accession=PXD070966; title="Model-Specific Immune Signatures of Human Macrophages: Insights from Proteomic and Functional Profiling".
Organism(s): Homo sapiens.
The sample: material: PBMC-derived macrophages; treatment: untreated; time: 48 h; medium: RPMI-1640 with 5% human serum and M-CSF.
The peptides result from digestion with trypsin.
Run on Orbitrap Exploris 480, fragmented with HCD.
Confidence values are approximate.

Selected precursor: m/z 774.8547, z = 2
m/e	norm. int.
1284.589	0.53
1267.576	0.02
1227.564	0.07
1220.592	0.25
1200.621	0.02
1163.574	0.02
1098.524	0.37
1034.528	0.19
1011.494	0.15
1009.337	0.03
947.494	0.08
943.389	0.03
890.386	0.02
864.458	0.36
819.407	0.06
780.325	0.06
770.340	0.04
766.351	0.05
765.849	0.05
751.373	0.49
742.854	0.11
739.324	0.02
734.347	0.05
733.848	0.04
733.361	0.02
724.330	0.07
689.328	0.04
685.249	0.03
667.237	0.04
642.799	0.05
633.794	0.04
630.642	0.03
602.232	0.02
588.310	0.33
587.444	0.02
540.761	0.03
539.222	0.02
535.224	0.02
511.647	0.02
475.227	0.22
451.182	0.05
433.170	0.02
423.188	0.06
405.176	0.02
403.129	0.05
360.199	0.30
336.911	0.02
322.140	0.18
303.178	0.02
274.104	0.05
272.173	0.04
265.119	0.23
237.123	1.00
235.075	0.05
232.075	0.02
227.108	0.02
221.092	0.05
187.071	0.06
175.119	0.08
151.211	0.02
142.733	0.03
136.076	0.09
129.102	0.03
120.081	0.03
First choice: TYGESM[Oxidation]LYLDGQR (99%)
Mods: oxidation on M6
Matched intensity: 89%
Bonds covered: 12 of 12
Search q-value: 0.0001
Protein's organism: Homo sapiens
Observed mass: 1547.695 Da
Order taken from the database: none
Peak annotations:
* 175.119 = y1
* 303.178 = y2
* 360.199 = y3
* 475.227 = y4
* 588.310 = y5
* 751.373 = y6
* 864.458 = y7
* 1011.494 = y8
* 1098.524 = y9
* 1227.564 = y10
* 1284.589 = y11
* 642.799 = y11 2+
* 724.330 = y12 2+
* 265.119 = b2
* 322.140 = b3
* 451.182 = b4
* 685.249 = b6
* 733.361 = y6-H2O
* 734.347 = y6-NH3
* 947.494 = y8-CH4SO
* 1034.528 = y9-CH4SO
* 540.761 = y9-H2O 2+
* 1163.574 = y10-CH4SO
* 1220.592 = y11-CH4SO
* 633.794 = y11-H2O 2+
* 433.170 = b4-H2O
* 667.237 = b6-H2O
* 780.325 = b7-H2O
* 943.389 = b8-H2O
* 237.123 = a2
* 423.188 = a4
* 742.854 = parent-CH4SO 2+
* 765.849 = parent-H2O 2+
* 187.071 = GE internal
* 221.092 = YG internal
* 235.075 = SM[Oxidation] internal
* 274.104 = GES internal
* 136.076 = Y immonium
* 766.351 = parent-H2O 2+ isotope